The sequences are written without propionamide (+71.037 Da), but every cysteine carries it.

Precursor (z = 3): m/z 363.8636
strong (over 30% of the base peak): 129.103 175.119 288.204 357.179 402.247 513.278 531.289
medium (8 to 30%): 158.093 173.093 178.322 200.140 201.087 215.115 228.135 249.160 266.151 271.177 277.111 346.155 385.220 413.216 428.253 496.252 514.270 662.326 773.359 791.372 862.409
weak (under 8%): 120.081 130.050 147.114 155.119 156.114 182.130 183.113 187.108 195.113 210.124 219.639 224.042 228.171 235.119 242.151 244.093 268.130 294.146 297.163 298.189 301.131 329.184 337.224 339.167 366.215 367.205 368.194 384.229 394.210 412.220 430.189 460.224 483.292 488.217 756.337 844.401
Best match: VKAEMENLR
Est. probability: 99%
Modifications: none
Chemical formula: C45H80N14O15S
Matched intensity: 60%
Cleavages seen: 7 of 8
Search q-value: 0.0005
What each peak is:
| m/z | ion |
|---|---|
| 158.093 | y1-NH3 |
| 173.093 | internal AE-CO |
| 175.119 | y1 |
| 200.140 | internal KA |
| 201.087 | internal AE |
| 228.135 | internal NL |
| 228.171 | b2 |
| 244.093 | internal EN |
| 266.151 | y4 2+ |
| 271.177 | y2-NH3 |
| 288.204 | y2 |
| 329.184 | internal KAE |
| 339.167 | internal ENL-H2O |
| 357.179 | internal ENL |
| 385.220 | y3-NH3 |
| 402.247 | y3 |
| 428.253 | b4 |
| 460.224 | internal KAEM |
| 488.217 | internal MENL |
| 513.278 | y4-H2O |
| 531.289 | y4 |
| 662.326 | y5 |
| 773.359 | y6-H2O |
| 791.372 | y6 |
| 844.401 | y7-H2O |
| 862.409 | y7 |

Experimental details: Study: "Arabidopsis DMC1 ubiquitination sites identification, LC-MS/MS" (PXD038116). The sample: organism: Arabidopsis thaliana; material: recombinant DMC1 protein purified from Escherichia coli; treatment: in vitro ubiquitination assay. The digesting enzyme was trypsin. For these measurements the instrument was Orbitrap Fusion Lumos.